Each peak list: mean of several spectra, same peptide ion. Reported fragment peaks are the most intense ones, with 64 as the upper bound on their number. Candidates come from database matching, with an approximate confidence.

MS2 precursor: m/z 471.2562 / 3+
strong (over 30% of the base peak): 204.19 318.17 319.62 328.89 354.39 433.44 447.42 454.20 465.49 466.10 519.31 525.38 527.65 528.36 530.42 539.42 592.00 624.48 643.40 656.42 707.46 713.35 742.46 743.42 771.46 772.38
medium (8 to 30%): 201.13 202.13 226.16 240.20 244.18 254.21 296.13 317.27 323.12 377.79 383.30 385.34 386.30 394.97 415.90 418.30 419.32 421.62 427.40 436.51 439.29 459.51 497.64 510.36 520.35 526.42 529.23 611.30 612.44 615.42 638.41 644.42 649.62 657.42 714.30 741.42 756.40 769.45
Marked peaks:
- y2, 204.19
- y3, 317.27
- y4, 418.30
- y5, 519.31
- y6, 656.42
- y6^2, 328.89
- y7, 769.45
- y7^2, 385.34
- y10^2, 527.65
- y11^2, 592.00
- y12^2, 649.62
- b5, 530.42
- b6, 643.40
- b7, 756.40
- b8^2, 447.42
- a2, 202.13
- precursor-H2O^3, 465.49
- y5 iso1, 520.35
- b6 iso1, 644.42
- y6 iso1, 657.42
Call: NDKN(deam)GIIHTTIGK
Estimated confidence: very high
Alternative assignments: none
Formula: C60H102N18O21
Calculated mass: 1410.7467 Da
Explained intensity: 41%
Cleavages seen: 10 of 12
Species: Escherichia coli
Stretches of unproven order: N4-G5, G12-K13

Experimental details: Sample organism: Escherichia coli. Fragmentation = HCD. Expect fragment mass errors of up to 0.5 m/z.